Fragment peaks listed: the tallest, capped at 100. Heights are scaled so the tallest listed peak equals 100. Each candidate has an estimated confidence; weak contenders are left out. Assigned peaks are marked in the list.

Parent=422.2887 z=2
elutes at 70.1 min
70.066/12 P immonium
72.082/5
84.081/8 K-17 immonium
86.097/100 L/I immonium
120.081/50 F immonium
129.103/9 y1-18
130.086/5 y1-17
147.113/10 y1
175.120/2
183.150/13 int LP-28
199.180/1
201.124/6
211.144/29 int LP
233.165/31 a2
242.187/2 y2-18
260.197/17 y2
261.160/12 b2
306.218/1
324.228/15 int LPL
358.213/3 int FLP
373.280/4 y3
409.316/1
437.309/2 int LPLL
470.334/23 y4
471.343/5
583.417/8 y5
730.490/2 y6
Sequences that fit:
  LFLPLLK 0.75
  IFLPIIK 0.25
Mass alone cannot separate the I and L versions.

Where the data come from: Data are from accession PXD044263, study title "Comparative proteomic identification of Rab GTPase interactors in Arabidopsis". Biological source: Arabidopsis thaliana. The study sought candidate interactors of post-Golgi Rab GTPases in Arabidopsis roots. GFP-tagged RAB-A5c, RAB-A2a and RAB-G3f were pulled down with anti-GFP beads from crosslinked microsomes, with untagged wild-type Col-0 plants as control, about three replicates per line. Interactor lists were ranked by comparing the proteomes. Proteolysis was carried out with trypsin. The instrument in this experiment was Q Exactive.